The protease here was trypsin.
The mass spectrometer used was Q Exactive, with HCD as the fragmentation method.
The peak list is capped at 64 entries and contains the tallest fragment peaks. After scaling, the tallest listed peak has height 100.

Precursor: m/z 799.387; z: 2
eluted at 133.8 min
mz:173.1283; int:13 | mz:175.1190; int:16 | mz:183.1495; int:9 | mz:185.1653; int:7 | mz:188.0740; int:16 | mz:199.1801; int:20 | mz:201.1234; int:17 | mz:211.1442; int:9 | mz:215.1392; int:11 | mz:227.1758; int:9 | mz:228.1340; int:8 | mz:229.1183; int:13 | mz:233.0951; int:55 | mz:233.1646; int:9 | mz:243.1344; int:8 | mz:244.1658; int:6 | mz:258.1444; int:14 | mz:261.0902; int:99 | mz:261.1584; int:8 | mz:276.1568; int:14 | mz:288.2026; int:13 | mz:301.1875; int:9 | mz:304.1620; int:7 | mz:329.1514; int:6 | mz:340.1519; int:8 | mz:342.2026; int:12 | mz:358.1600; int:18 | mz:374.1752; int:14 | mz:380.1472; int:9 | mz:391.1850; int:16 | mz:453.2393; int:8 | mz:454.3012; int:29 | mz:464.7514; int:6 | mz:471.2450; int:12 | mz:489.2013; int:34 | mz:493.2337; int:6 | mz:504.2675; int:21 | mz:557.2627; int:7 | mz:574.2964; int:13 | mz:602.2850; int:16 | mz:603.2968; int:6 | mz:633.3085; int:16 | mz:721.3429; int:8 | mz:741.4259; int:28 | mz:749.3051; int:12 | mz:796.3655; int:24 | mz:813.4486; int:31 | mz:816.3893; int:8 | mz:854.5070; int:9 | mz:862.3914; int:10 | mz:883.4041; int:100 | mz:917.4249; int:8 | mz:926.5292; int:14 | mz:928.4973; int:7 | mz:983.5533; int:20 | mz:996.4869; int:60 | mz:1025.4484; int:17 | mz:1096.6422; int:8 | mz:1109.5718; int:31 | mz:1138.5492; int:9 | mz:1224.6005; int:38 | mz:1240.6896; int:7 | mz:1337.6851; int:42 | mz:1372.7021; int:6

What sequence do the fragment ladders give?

Neutral precursor mass: 1596.759 Da, from m/z 799.387 at charge 2+.

y ions in order from the C-terminus, measured from water plus a proton (19.018):
y2 276.1568: +257.1390 = a gap, perhaps E + K, or R + T
y3 391.1850: +115.0282 = D
y4 504.2675: +113.0825 = L/I
y5 633.3085: +129.0410 = E
y6 796.3655: +163.0570 = Y
y7 883.4041: +87.0386 = S
y8 996.4869: +113.0828 = L/I
y9 1109.5718: +113.0849 = L/I
y10 1224.6005: +115.0287 = D
y11 1337.6851: +113.0846 = L/I
Remainder from the last y ion to MH+: 260.08 = a gap, perhaps E + M

b series, read from the N-terminus, beginning at a proton (1.007):
b2 261.0902: +260.0829 = a gap, perhaps E + M
b3 374.1752: +113.0850 = L/I
b4 489.2013: +115.0261 = D
b5 602.2850: +113.0837 = L/I

What the steps support is <260.0829>LDLLSYELD<257.1390>; they leave the rest open. L = Leu or Ile.

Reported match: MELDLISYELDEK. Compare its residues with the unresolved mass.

ME accounts for the 260.0829 gap (calc. 260.083).
EK accounts for the 257.1390 gap (calc. 257.138).
Calculated mass 1596.759 Da; observed 1596.759 Da.

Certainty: 99%
What each peak is: 173.1283 -> internal IS-CO | 199.1801 -> internal LI-CO | 201.1234 -> internal IS | 215.1392 -> internal EL-CO | 227.1758 -> internal LI | 229.1183 -> internal LD | 233.0951 -> a2+ | 243.1344 -> internal EL | 258.1444 -> y2-H2O+ | 261.0902 -> b2+ | 276.1568 -> y2+ | 340.1519 -> internal ELD-H2O | 342.2026 -> internal LDL | 358.1600 -> internal ELD | 374.1752 -> b3+ | 380.1472 -> internal SYE | 391.1850 -> y3+ | 471.2450 -> internal ELDL | 489.2013 -> b4+ | 504.2675 -> y4+ | 602.2850 -> b5+ | 633.3085 -> y5+ | 796.3655 -> y6+ | 883.4041 -> y7+ | 996.4869 -> y8+ | 1109.5718 -> y9+ | 1224.6005 -> y10+ | 1337.6851 -> y11+